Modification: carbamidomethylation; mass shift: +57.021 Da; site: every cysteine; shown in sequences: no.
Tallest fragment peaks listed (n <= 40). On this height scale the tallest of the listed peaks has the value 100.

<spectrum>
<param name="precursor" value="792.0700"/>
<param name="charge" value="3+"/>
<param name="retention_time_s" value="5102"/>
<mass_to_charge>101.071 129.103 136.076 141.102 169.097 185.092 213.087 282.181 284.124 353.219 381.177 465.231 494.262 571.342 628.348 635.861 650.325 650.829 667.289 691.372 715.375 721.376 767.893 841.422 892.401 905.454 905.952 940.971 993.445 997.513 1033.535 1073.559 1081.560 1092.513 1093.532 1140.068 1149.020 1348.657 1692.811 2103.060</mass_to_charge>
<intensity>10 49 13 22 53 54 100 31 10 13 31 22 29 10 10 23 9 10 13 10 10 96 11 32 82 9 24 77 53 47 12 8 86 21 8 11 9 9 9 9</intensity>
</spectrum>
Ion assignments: y(5) at 465.231; y(7) +SD at 667.289; y(9) +PQ at 892.401; y(10) +T at 993.445; y(11) +V at 1092.513; y(15)++ at 767.893; y(16)++ +F at 841.422; y(17)++ +Q at 905.454; y(18)++ +A at 940.971; y(19)++ +I at 997.513; y(21)++ +PA at 1081.560; y(21)+++ at 721.376; b(2) +PD at 213.087; b(4) +PA at 381.177; b(5) +I at 494.262; b(13)++ at 691.372; y(1)-H2O at 129.103; y(14)-H2O++ at 715.375; a(2) at 185.092; internal-PA-CO at 141.102; internal-PA at 169.097; internal-PAI at 282.181; internal-DPA at 284.124; internal-PAIA at 353.219; internal-PAIAQF at 628.348; Q immonium at 101.071
Suggested sequence: PDPAIAQFSVQKVTPQSDGSSSK - confident
Mods: none; Elemental formula: C102H164N28O37; Theoretical neutral mass: 2373.1812 Da; Mass error: +2.9 ppm; Organism: Homo sapiens

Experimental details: The sample comes from Homo sapiens. Sample details: strain: K562; material: cytoplasmic fraction; extract: total protein; method: nanoLC-MS/MS Q Exactive Plus, data-dependent. The technique used to fragment the peptides was HCD.